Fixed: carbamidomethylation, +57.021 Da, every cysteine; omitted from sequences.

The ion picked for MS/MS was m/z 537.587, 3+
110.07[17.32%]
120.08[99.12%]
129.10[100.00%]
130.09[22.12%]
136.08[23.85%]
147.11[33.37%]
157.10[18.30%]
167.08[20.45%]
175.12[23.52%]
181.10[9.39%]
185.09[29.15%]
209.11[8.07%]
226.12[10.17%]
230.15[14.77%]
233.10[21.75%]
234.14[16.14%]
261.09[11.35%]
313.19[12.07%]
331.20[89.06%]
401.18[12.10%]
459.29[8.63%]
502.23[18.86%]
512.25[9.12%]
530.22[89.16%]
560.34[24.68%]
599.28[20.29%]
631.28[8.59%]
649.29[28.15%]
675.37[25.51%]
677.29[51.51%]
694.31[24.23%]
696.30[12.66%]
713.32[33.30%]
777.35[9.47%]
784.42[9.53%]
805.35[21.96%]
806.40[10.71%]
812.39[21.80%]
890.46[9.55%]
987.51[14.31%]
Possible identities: {"DREEFQMDTKPSK": "99%"}
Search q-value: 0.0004; Species: Spodoptera frugiperda; Observed mass: 1609.739 Da
What each peak is:
110.07[17.32%] ?
120.08[99.12%] imm. F
129.10[100.00%] y1-H2O
130.09[22.12%] y1-NH3
136.08[23.85%] ?
147.11[33.37%] y1
157.10[18.30%] y3-H2O++
167.08[20.45%] internal-PS-H2O
175.12[23.52%] ?
181.10[9.39%] ?
185.09[29.15%] internal-PS
209.11[8.07%] ?
226.12[10.17%] ?
230.15[14.77%] y4++
233.10[21.75%] ?
234.14[16.14%] y2
261.09[11.35%] ?
313.19[12.07%] y3-H2O
331.20[89.06%] y3
401.18[12.10%] b3
459.29[8.63%] y4
502.23[18.86%] a4
512.25[9.12%] ?
530.22[89.16%] b4
560.34[24.68%] y5
599.28[20.29%] ?
631.28[8.59%] ?
649.29[28.15%] a5
675.37[25.51%] y6
677.29[51.51%] b5
694.31[24.23%] ?
696.30[12.66%] ?
713.32[33.30%] ?
777.35[9.47%] a6
784.42[9.53%] ?
805.35[21.96%] b6
806.40[10.71%] y7
812.39[21.80%] ?
890.46[9.55%] ?
987.51[14.31%] ?

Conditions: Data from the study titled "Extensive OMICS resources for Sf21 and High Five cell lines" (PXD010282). Species listed for the study: Spodoptera frugiperda and Trichoplusia ni. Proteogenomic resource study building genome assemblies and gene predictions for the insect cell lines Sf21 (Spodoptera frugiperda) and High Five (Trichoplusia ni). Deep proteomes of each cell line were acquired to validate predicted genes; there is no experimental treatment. Sample conditions: strain: Sf21; material: cells; extract: tryptic peptides, high pH reversed-phase prefractionated; method: MaxQuant Andromeda peak list, HCD FTMS. The digesting enzyme was trypsin. Note that fragments of known charge are reported as if singly charged.